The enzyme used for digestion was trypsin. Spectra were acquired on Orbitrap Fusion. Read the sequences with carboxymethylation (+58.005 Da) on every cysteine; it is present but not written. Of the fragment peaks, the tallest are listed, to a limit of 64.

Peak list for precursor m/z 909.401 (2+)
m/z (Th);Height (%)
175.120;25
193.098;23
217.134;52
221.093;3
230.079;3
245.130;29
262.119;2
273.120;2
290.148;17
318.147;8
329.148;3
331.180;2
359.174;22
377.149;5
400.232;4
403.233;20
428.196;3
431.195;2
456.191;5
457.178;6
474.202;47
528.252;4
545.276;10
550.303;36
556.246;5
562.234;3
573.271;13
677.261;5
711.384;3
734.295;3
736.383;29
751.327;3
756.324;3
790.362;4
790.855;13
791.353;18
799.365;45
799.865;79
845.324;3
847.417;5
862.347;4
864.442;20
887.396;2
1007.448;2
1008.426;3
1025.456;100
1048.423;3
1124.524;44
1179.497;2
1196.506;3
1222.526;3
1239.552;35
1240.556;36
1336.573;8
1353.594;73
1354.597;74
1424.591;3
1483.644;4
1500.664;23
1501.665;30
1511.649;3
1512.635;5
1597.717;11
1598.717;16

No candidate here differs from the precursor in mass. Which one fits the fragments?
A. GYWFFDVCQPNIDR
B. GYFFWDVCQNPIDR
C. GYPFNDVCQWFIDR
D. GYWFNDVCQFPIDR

Option C, GYPFNDVCQWFIDR.

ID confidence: 99%
Labelled peaks: 175.12 y1 | 193.10 a2 | 217.13 int(PF-CO) | 221.09 b2 | 230.08 int(ND) | 245.13 int(PF) | 262.12 int(FN) | 273.12 y2-NH3 | 290.15 y2 | 318.15 b3 | 329.15 int(NDV) | 359.17 int(PFN) | 377.15 int(FND) | 403.23 y3 | 474.20 int(PFND) | 550.30 y4 | 562.23 b5-NH3 | 573.27 int(PFNDV) | 677.26 b6-NH3 | 736.38 y5 | 790.36 y12-H2O²⁺ | 790.86 y12-NH3²⁺ | 791.35 y12-NH3²⁺ iso1 | 799.37 y12²⁺ | 799.87 y12²⁺ iso1 | 847.42 y6-NH3 | 864.44 y6 | 1007.45 y7-H2O | 1008.43 y7-NH3 | 1025.46 y7 | 1124.52 y8 | 1222.53 y9-NH3 | 1239.55 y9 | 1240.56 y9 iso1 | 1336.57 y10-NH3 | 1353.59 y10 | 1354.60 y10 iso1 | 1483.64 y11-NH3 | 1500.66 y11 | 1501.67 y11 iso1 | 1511.65 b12-NH3 | 1597.72 y12 | 1598.72 y12 iso1